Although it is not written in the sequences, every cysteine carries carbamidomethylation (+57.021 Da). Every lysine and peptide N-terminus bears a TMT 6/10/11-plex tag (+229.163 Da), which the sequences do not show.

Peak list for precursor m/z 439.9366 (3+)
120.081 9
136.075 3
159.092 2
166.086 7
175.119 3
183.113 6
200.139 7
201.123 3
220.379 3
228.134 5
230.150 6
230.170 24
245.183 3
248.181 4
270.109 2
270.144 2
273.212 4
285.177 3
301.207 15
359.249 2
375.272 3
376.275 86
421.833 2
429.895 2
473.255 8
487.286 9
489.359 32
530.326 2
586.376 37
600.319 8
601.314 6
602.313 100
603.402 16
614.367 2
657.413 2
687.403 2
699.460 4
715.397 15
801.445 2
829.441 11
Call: AWDLNLK, secure
Calculated monoisotopic mass: 1316.7858 Da | Share of listed intensity explained: 81% | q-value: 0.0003 | Protein: NAD(P)-dependent oxidoreductase (DQK91_14375, A0A6P1ZEQ8) | Protein positions: 249-255 | Taxon: Oceanidesulfovibrio marinus
Fragment assignments: y1 = 376.28; y2 = 489.36; y2++ = 245.18; y3 = 603.40; b1 = 301.21; b2 = 487.29; b3 = 602.31; b4 = 715.40; b5 = 829.44; y1-NH3 = 359.25; y3-NH3 = 586.38; y4-NH3 = 699.46; a1 = 273.21; a4 = 687.40; a5 = 801.45; int LN-CO = 200.14; int LN = 228.13; imm W = 159.09; whole tag = 230.17

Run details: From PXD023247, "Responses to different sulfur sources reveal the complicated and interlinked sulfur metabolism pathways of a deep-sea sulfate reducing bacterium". Sample source (organism): Oceanidesulfovibrio marinus. Conditions of this sample: run type: fraction series; strain: CS1; material: cells. Proteins were proteolysed with trypsin. MS2 spectra: HCD, acquired on Q Exactive Plus.